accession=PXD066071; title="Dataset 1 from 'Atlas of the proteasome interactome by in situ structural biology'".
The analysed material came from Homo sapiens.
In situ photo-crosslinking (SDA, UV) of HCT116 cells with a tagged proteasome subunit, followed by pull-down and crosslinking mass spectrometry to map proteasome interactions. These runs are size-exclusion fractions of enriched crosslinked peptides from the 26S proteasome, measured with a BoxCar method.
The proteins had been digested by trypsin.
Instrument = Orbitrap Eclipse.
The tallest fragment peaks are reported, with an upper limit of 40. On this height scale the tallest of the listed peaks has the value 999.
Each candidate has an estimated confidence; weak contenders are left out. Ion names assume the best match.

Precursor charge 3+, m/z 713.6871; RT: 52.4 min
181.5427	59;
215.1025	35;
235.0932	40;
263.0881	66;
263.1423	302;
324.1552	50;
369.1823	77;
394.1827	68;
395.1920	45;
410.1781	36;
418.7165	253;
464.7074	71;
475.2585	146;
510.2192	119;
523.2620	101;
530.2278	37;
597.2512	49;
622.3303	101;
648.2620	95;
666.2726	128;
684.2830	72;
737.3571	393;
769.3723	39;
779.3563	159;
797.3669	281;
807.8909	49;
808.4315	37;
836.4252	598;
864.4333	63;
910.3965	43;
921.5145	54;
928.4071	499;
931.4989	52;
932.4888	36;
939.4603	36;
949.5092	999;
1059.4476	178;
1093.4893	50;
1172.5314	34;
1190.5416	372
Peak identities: 263.1423 (y2) | 394.1827 (y3) | 1093.4893 (y10) | 1190.5416 (y11) | 410.1781 (b4) | 523.2620 (b5) | 622.3303 (b6) | 737.3571 (b7) | 369.1823 (b7^2+) | 836.4252 (b8) | 418.7165 (b8^2+) | 949.5092 (b9) | 475.2585 (b9^2+) | 1172.5314 (y11-H2O) | 931.4989 (b9-H2O) | 932.4888 (b9-NH3) | 807.8909 (b16-H2O^2+) | 864.4333 (b17-H2O^2+) | 808.4315 (a8) | 921.5145 (a9) | 215.1025 (int VD) | 235.0932 (int MM-CO) | 263.0881 (int MM) | 324.1552 (int PPE) | 395.1920 (int PPEA) | 510.2192 (int PPEAD) | 597.2512 (int PPEADS)
First choice: HSNALVDVLPPEADSSIMML (90%)
Formula: C92H151N23O31S2; Share of listed intensity explained: 71%; Cleavages seen: 9 of 19; From protein: 26S proteasome regulatory subunit 6B (PSMC4, P43686); Location: 135-154